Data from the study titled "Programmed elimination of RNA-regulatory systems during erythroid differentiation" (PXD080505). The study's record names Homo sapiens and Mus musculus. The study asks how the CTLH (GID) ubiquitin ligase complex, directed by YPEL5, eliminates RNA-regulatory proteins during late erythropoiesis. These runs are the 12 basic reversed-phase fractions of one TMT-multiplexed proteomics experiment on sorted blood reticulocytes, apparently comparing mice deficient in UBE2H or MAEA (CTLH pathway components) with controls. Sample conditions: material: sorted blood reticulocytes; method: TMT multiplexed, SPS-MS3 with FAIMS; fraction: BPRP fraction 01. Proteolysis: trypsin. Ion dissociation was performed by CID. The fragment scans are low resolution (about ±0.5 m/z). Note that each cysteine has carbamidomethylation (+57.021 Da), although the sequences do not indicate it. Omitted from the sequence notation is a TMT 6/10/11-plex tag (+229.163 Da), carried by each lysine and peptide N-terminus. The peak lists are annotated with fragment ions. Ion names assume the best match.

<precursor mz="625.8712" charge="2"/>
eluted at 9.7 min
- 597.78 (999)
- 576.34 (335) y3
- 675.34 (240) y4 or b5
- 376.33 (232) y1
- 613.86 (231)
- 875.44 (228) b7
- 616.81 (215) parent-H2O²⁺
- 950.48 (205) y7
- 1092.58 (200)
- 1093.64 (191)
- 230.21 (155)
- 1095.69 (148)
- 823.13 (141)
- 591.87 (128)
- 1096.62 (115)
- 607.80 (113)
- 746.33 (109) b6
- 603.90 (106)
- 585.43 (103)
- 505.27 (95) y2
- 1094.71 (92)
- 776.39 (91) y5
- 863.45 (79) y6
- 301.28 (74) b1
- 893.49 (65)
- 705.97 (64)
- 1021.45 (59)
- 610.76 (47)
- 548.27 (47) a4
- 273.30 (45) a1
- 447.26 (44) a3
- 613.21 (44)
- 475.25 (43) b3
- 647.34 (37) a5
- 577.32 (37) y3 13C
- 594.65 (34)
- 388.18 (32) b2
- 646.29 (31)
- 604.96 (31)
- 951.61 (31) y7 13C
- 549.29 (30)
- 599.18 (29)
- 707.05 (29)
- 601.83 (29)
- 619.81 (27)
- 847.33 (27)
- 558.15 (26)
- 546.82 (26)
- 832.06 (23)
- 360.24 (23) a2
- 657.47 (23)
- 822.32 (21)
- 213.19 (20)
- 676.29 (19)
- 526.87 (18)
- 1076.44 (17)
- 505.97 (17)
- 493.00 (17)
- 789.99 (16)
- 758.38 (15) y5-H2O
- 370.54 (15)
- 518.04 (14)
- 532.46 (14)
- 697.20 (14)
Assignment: ASSTVAEK, 0.99
PTMs: only the fixed ones
Chemical formula: C48[13C]8H97N11[15N]2O18
Theoretical neutral mass: 1249.7284 Da
Share of listed intensity explained: 39%
Backbone bonds with an ion: 6 of 7
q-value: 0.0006
Organism: Mus musculus